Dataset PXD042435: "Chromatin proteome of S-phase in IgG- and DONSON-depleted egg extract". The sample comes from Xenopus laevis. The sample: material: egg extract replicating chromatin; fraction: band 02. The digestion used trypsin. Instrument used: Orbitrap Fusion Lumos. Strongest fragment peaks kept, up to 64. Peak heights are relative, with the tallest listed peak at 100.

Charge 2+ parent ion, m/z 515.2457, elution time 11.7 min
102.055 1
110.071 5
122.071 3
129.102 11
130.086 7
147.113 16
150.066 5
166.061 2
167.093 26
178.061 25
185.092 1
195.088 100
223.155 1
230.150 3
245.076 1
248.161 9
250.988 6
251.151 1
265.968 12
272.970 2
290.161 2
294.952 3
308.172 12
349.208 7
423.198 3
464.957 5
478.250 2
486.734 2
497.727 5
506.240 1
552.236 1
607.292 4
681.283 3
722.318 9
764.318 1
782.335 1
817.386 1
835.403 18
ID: GHLDEETTK
Match confidence: 0.99
Modified residues: none; Error: -0.6 ppm; Share of listed intensity explained: 78%; Cleavages seen: 8 of 8; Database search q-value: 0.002; Precursor neutral mass: 1028.477 Da
Peaks accounted for:
102.055 Imm-E
110.071 Imm-H
129.102 y1-18
130.086 y1-17
147.113 y1
167.093 a2
195.088 b2
223.155 int. HL-28
230.150 y2-18
245.076 int. DE
248.161 y2
251.151 int. HL
290.161 b3-18
308.172 b3
349.208 y3
423.198 b4
478.250 y4
486.734 y8^2
506.240 precursor-18^2
552.236 b5
607.292 y5
681.283 b6
722.318 y6
764.318 b7-18
782.335 b7
817.386 y7-18
835.403 y7